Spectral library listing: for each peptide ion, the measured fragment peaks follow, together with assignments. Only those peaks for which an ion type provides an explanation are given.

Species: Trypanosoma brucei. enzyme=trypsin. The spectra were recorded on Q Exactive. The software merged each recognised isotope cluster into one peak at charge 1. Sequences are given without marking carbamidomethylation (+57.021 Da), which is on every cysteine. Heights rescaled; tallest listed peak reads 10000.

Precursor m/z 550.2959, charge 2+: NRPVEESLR
1099.589: 10000 (p)
829.443: 1390 (y(7))
725.362: 130 (b(6))
596.320: 109 (b(5))
541.298: 107 (p-H2O 2+)
271.151: 457 (b(2))
254.125: 527 (b(2)-NH3)
175.119: 904 (y(1))
158.094: 130 (y(1)-NH3)
112.088: 135 (imm(R-NH3))
Confidence: 99%

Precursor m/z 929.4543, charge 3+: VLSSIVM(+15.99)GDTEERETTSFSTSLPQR
2287.053: 10000 (y(20))
2223.056: 8667 (y(20)-CH4SO)
2187.991: 6743 (y(19))
2040.946: 9531 (y(18))
1983.925: 987 (y(17))
1200.573: 345 (y(21) 2+)
1123.574: 300 (y(10))
934.955: 2393 (y(16) 2+)
788.429: 1194 (y(7))
755.386: 265 (y(13) 2+)
600.347: 276 (y(5))
500.304: 393 (b(5))
482.299: 359 (b(5)-H2O)
472.314: 254 (a(5))
400.231: 1182 (y(3))
387.227: 1078 (b(4))
383.202: 240 (y(3)-NH3)
369.214: 2462 (b(4)-H2O)
351.202: 871 (y(6) 2+)
300.192: 927 (b(3))
288.156: 684 (int. LSS)
282.181: 256 (b(3)-H2O)
270.145: 1465 (int. LSS-H2O)
226.118: 261 (int. PQ)
217.082: 242 (int. DT)
213.160: 3564 (b(2))
211.144: 740 (int. LP)
201.123: 540 (int. LS)
199.071: 570 (int. DT-H2O)
185.165: 5591 (a(2))
183.149: 1117 (int. LP-CO)
175.119: 2441 (y(1))
173.128: 357 (int. LS-CO)
120.081: 319 (imm(F))
102.056: 293 (imm(E))
Confidence: 99%

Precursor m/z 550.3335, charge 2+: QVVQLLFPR
872.536: 10000 (y(7))
773.470: 6006 (y(6))
756.438: 1985 (y(6)-NH3)
645.409: 5654 (y(5))
532.326: 3291 (y(4))
438.237: 828 (b(4)-NH3)
437.253: 463 (b(4)-H2O)
419.240: 2917 (y(3))
402.215: 334 (y(3)-NH3)
341.218: 346 (int. VQL)
327.203: 370 (b(3))
310.178: 750 (b(3)-NH3)
272.172: 2435 (y(2))
255.146: 2207 (y(2)-NH3)
228.134: 3936 (b(2))
211.108: 487 (b(2)-NH3)
210.124: 2133 (b(2)-H2O)
200.140: 4106 (a(2))
175.120: 3049 (y(1))
120.081: 4089 (imm(F))
101.071: 2433 (a(1))
Confidence: 99%